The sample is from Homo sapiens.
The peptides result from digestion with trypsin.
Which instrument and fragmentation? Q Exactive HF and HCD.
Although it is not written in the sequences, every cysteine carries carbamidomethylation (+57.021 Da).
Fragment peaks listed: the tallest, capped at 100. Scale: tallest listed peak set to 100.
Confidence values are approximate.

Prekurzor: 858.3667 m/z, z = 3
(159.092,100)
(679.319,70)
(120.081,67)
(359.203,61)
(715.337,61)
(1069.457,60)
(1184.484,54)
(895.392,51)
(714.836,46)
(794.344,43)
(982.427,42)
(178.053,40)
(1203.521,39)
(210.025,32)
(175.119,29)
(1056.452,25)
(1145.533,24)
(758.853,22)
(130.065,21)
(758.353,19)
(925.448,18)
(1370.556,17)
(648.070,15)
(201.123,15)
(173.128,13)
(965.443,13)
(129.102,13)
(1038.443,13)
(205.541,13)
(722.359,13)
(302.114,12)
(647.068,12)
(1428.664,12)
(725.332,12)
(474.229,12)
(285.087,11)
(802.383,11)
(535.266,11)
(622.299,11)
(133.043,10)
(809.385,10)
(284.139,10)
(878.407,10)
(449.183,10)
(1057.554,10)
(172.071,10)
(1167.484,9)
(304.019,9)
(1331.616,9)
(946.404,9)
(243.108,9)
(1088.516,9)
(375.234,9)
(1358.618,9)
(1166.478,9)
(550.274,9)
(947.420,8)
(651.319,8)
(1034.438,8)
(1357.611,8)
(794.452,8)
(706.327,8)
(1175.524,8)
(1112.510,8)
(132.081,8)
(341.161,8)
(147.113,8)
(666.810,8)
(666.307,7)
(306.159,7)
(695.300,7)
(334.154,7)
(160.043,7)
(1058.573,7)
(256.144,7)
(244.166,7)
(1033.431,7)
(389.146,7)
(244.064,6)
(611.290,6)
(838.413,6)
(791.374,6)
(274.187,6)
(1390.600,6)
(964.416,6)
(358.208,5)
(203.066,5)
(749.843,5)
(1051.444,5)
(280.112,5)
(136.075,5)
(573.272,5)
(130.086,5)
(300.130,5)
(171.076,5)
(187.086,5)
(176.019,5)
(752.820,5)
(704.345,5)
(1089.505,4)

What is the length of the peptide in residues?
Residue count: 24.

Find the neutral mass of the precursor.
Using (m/z − 1.00728) × 3, the mass is 2572.078 Da.

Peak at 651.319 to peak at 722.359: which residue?
The gap is 71.040, which matches alanine (A), residue mass 71.037.

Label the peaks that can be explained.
[(175.12, "y1"), (274.19, "y2"), (375.23, "y3"), (535.27, "y4"), (622.30, "y5"), (679.32, "y6"), (794.34, "y7"), (895.39, "y8"), (982.43, "y9"), (1069.46, "y10"), (1184.48, "y11"), (1370.56, "y12"), (172.07, "b2"), (243.11, "b3"), (300.13, "b4"), (550.27, "b6"), (651.32, "b7"), (722.36, "b8"), (809.39, "b9"), (1056.45, "b11"), (1203.52, "b12"), (695.30, "b13^2"), (752.82, "b14^2"), (358.21, "y3-17"), (964.42, "y9-18"), (1051.44, "y10-18"), (1166.48, "y11-18"), (704.35, "b8-18"), (791.37, "b9-18"), (878.41, "b10-18"), (1038.44, "b11-18"), (1175.52, "a12"), (173.13, "internal TV-28"), (201.12, "internal TV"), (203.07, "internal DS"), (302.11, "internal WD"), (306.16, "internal FW-28"), (334.15, "internal FW"), (389.15, "internal WDS"), (449.18, "internal FWD"), (120.08, "imm F"), (133.04, "imm C(cam)"), (159.09, "imm W"), (1167.48, "y11-18 iso1")]

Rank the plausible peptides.
NGAGLHTASSCFWDSSTDGSCTVR
Confidence: high, 99%

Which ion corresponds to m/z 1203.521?
m/z 1203.521: b12, the first 12 residues (NGAGLHTASSCF), charge 1+.